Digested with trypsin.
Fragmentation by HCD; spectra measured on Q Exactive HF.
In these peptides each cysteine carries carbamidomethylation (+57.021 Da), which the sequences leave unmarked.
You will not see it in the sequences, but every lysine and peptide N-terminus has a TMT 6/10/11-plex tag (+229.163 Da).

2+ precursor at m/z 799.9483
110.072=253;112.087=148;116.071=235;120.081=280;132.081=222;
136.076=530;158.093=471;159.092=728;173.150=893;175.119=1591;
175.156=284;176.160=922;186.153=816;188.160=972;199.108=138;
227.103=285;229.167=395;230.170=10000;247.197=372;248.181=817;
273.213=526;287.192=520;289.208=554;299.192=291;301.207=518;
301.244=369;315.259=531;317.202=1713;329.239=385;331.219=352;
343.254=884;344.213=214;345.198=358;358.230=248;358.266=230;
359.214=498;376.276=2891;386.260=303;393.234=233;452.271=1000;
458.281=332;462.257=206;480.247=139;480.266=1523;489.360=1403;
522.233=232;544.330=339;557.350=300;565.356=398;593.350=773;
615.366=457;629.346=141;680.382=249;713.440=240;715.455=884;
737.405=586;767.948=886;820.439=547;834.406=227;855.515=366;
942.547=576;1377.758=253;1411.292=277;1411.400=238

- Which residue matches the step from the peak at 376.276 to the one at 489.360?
  The spacing comes out at 113.084. That corresponds to leucine or isoleucine (L/I), residue mass 113.084.

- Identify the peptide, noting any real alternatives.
  #1 SYLSGM[Oxidation]PELK, probability 99%

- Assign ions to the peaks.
  136.076  Y immonium
230.170  tag ion
289.208  a1
317.202  b1
358.266  y1-H2O
376.276  y1
452.271  a2
462.257  b2-H2O
480.266  b2
489.360  y2
565.356  a3
593.350  b3
680.382  b4
715.455  y4
737.405  b5
767.948  parent-CH4SO^2
820.439  b6-CH4SO
855.515  y6-CH4SO
942.547  y7-CH4SO

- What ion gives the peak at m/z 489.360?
  m/z 489.360 represents y2, namely the last 2 residues (LK), charge 1+.

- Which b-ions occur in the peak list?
  b1, b2, b3, b4 and b5.

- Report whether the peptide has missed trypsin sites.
  Missed sites: 0.